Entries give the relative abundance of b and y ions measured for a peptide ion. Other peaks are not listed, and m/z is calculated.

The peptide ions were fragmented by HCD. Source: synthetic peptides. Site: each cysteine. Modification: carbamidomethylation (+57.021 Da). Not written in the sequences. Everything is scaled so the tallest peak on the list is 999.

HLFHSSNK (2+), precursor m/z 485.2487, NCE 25
147.11 304 "y1";
251.15 799 "b2";
261.16 100 "y2";
348.19 30 "y3";
398.22 132 "b3";
412.20 103 "b7²⁺";
416.72 98 "y7²⁺";
435.22 195 "y4";
535.28 44 "b4";
572.28 193 "y5";
709.34 54 "b6";
719.35 999 "y6";
823.38 157 "b7";
832.43 392 "y7"

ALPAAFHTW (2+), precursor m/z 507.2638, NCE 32
185.13 158 "b2";
205.10 147 "y1";
282.18 10 "b3";
306.14 273 "y2";
353.22 4 "b4";
415.20 999 "y7²⁺";
424.26 6 "b5";
443.20 227 "y3";
471.75 6 "y8²⁺";
590.27 79 "y4";
661.31 307 "y5";
732.35 439 "y6";
829.40 368 "y7"

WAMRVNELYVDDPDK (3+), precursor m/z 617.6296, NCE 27
147.11 95 "y1";
258.12 130 "b2";
262.14 33 "y2";
344.66 64 "y6²⁺";
359.19 606 "y3";
379.69 20 "b6²⁺";
426.19 109 "y7²⁺";
444.21 295 "b7²⁺";
474.22 144 "y4";
500.76 111 "b8²⁺";
545.27 62 "b4";
582.29 32 "b9²⁺";
589.25 407 "y5";
688.31 701 "y6";
731.86 56 "y12²⁺";
758.38 75 "b6";
797.38 536 "y13²⁺";
832.90 706 "y14²⁺";
851.38 999 "y7";
887.42 571 "b7";
964.46 85 "y8";
1000.50 391 "b8";
1163.57 91 "b9"